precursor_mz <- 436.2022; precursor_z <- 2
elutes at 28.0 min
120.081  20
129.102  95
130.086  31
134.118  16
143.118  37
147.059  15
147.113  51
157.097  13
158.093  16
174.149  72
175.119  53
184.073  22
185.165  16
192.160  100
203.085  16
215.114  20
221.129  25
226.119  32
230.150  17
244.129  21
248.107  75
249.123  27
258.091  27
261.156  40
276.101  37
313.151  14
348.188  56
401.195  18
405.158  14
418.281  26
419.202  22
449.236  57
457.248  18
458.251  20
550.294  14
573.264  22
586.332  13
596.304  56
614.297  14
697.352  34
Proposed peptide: [Carbamyl]-MTFTSNK
Confidence: confident, 99%
Theoretical neutral mass: 870.3906 Da
Mass error: -0.8 ppm
Share of listed intensity explained: 53%
Stretches of unproven order: none
Ion assignments: 147.113 (y1+ +K), 261.156 (y2+ +N), 348.188 (y3+ +S), 449.236 (y4+ +T), 596.304 (y5+ +F), 697.352 (y6+ +T), 276.101 (b2+ +[Carbamyl]-MT), 129.102 (y1-H2O+), 130.086 (y1-NH3+), 244.129 (y2-NH3+), 258.091 (b2-H2O+), 405.158 (b3-H2O+), 147.059 (a1+), 248.107 (a2+), 221.129 (int(TF-CO)), 249.123 (int(TF)), 120.081 (imm F)

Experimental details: Species of origin: Homo sapiens. The sample: clinical group: histologically normal; time: fetal; material: brain; extract: basic reversed-phase peptide fractionation; method: basic reversed-phase fractionation, LTQ Orbitrap Elite; fraction: 14. The proteins underwent trypsin digestion. Peptide fragmentation: HCD.